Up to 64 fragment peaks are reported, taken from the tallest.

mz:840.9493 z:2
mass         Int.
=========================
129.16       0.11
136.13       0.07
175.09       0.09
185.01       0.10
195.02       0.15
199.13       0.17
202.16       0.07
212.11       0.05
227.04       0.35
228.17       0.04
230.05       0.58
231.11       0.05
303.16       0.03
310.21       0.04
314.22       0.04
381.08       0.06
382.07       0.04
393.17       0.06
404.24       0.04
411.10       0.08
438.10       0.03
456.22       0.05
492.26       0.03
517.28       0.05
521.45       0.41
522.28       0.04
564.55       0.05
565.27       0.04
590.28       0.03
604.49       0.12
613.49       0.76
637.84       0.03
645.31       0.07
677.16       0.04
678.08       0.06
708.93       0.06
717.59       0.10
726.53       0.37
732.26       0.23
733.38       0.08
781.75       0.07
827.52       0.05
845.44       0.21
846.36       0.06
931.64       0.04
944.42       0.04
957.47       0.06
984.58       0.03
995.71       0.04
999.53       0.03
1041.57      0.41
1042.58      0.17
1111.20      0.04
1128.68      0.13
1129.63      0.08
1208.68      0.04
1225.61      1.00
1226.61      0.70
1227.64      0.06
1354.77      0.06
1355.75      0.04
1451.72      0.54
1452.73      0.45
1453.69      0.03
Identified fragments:
y1 +R 175.09
y2 +Q 303.16
y3 +T 404.24
y4 +L 517.28
y5 +Q 645.31
y6 +S 732.26
y7 +L 845.44
y8 +V 944.42
y9 +P 1041.57
y9^2 521.45
y10 +S 1128.68
y11 +P 1225.61
y11^2 613.49
y12 +E 1354.77
y13 +P 1451.72
y13^2 726.53
b2 +TQ 230.05
b4 +PE 456.22
y7-H2O 827.52
y11-NH3 1208.68
y11-H2O^2 604.49
y13-H2O^2 717.59
b2-H2O 212.11
b3-NH3 310.21
b4-H2O 438.10
a2 202.16
y6+i 733.38
y7+i 846.36
y9+i 1042.58
y10+i 1129.63
y11+i 1226.61
y12+i 1355.75
y13+i 1452.73
First choice: TQPEPSPVLSQLTQR
Match probability: 99%
PTMs: none
Chemical formula: C72H121N21O25
Calculated mass: 1679.8842 Da
Explained intensity: 77%
Precursor neutral mass: 1679.884 Da
Stretches of unproven order: T1-Q2

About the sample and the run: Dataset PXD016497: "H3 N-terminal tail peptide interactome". Source organism: Xenopus laevis. Recorded for this sample: material: egg extract; extract: biotinylated H3.3 N-terminal tail peptide pull-down, streptavidin beads. The digest was prepared with trypsin. The spectra come from Orbitrap Fusion, and fragmentation was by HCD. The fragment scans are low resolution (about ±0.5 m/z).